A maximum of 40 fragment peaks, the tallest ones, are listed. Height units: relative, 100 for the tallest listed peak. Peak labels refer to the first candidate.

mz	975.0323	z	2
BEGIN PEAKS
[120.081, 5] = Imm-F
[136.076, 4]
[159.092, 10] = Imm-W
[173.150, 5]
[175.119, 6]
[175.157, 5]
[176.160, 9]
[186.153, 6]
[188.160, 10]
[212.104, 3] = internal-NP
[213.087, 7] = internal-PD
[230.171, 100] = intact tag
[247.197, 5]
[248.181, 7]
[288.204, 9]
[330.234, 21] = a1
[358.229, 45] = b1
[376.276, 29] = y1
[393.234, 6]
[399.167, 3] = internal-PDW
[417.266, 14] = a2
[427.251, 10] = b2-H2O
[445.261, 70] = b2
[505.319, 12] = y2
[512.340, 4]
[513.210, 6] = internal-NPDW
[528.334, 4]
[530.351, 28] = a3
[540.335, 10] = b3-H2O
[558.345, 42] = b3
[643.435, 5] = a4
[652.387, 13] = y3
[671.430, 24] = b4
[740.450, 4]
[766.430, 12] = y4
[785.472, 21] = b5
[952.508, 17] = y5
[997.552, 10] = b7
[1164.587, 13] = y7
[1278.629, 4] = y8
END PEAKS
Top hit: [TMT6plex]-QSIINPDWNFEK[TMT6plex]
Match confidence: very strong, 99%
Modified residues: a TMT 6/10/11-plex tag on the N-terminus and a TMT 6/10/11-plex tag on K12
Theoretical neutral mass: 1948.0460 Da
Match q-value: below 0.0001
Taxon: Mus musculus
Residues the ladder does not order: P6-D7

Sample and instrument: Sample origin: Mus musculus. Experimental condition: material: spinal cord, Triton X-100 insoluble fraction; extract: 0.5% Triton X-100 insoluble fraction. Digestion was done with trypsin. Instrument: Orbitrap Fusion Lumos.